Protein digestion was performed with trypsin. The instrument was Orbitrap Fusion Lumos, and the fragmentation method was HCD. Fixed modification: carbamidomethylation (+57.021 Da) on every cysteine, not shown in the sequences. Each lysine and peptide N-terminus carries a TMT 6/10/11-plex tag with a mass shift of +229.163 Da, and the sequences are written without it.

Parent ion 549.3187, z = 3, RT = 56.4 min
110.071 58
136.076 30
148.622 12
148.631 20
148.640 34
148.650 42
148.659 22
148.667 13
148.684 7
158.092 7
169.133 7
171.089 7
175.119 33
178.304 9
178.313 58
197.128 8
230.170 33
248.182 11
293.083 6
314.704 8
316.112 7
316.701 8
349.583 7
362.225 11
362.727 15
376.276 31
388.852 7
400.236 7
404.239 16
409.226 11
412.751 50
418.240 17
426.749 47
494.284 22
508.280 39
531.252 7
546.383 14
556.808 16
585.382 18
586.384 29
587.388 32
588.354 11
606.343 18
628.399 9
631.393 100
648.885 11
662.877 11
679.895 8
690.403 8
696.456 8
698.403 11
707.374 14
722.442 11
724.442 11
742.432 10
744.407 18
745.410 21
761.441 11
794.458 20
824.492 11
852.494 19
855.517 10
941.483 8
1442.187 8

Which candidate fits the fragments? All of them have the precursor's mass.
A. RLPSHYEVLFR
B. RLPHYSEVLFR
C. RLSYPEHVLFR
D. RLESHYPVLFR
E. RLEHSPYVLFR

D, peptide RLESHYPVLFR. Matched b and y ions by option: 4 for A, 4 for B, 5 for C, 11 for D and 9 for E.

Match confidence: very strong, 99%
Peaks accounted for: H immonium = 110.071 | Y immonium = 136.076 | y1-NH3 = 158.092 | y1 = 175.119 | cleaved tag = 230.170 | b3(2+) = 314.704 | y3-NH3 = 418.240 | b5(2+) = 426.749 | b6(2+) = 508.280 | b7(2+) = 556.808 | b8(2+) = 606.343 | b3 = 628.399 | y5 = 631.393 | b9(2+) = 662.877 | b4-NH3 = 698.403 | y6 = 794.458 | a5 = 824.492 | b5 = 852.494